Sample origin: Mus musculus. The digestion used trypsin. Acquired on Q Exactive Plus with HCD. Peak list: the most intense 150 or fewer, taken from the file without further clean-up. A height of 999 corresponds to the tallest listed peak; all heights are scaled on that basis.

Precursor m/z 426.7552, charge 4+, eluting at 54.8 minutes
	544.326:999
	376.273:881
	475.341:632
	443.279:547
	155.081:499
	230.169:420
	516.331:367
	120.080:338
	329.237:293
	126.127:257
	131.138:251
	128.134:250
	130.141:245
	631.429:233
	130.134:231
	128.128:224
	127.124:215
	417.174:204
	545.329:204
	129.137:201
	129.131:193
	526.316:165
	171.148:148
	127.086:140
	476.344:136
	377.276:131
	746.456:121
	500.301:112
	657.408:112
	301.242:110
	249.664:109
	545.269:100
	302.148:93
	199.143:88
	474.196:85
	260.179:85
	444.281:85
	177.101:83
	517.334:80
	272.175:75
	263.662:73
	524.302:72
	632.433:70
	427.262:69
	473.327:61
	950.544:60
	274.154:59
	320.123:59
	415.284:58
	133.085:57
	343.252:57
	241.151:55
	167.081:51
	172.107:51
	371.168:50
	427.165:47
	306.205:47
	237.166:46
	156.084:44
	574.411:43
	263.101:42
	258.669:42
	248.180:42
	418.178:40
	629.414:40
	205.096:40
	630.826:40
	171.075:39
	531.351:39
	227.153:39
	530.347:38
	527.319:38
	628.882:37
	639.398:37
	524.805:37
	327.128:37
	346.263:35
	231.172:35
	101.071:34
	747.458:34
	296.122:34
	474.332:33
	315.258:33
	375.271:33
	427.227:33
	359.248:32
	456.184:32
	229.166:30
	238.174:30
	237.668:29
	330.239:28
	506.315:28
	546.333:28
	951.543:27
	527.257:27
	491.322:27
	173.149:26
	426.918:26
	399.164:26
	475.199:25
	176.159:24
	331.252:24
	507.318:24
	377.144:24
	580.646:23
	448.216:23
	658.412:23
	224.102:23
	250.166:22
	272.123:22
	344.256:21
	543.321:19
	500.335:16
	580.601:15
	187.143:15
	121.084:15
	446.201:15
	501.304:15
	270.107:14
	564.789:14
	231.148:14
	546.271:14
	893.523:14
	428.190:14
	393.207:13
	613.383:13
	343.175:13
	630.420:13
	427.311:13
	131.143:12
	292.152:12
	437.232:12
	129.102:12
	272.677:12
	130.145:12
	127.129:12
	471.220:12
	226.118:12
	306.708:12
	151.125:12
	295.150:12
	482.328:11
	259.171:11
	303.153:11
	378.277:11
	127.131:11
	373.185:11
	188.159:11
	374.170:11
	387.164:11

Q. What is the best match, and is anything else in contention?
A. {"[TMT6plex]-VNTIPGFDGVVK[TMT6plex]": 0.99}

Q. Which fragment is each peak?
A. y1+ (376.27), y2+ (475.34), y2++ (238.17), y3+ (574.41), y4+ (631.43), y5+ (746.46), y6+ (893.52), y7+ (950.54), y8++ (524.30), b1+ (329.24), b2+ (443.28), b3+ (544.33), b4+ (657.41), y1-NH3+ (359.25), b3-H2O+ (526.32), b4-H2O+ (639.40), a1+ (301.24), a2+ (415.28), a3+ (516.33), a4+ (629.41), internal PG-CO (127.09), internal PG (155.08), internal VV-CO (171.15), internal GF-CO (177.10), internal VV (199.14), internal GF (205.10), internal FD (263.10), internal DGV (272.12), internal PGF (302.15), internal GFD (320.12), internal GFDG (377.14), internal PGFD (417.17), internal PGFDG (474.20), imm(F) (120.08), cleaved tag (230.17), reporter ion (126.13), reporter ion (127.12), reporter ion (127.13), reporter ion (127.13), reporter ion (128.13), reporter ion (128.13), reporter ion (129.13), reporter ion (129.14), reporter ion (130.13), reporter ion (130.14), reporter ion (130.15), reporter ion (131.14), reporter ion (131.14), imm(F) isotope (121.08), internal PG isotope (156.08), cleaved tag isotope (231.17), internal PGF isotope (303.15), b1+ isotope (330.24), y1+ isotope (377.28), y1+ 2nd isotope (378.28), internal PGFD isotope (418.18), b2+ isotope (444.28), internal PGFDG isotope (475.20), y2+ isotope (476.34), a3+ isotope (517.33), y8++ isotope (524.81), b3-H2O+ isotope (527.32), b3+ isotope (545.33), b3+ 2nd isotope (546.33), a4+ isotope (630.42), y4+ isotope (632.43), b4+ isotope (658.41), y5+ isotope (747.46), y7+ isotope (951.54)

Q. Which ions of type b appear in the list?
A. b1, b2, b3 and b4.

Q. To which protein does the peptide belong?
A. Propionyl-CoA carboxylase alpha chain, mitochondrial (Pcca, Q91ZA3), residues 185 to 196.

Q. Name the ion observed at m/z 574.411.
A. The peak at m/z 574.411 comes from y3+, that is, the last 3 residues (VVK), charge 1+.

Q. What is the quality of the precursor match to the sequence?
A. The expected m/z is 426.7579, making the error -6.2 ppm.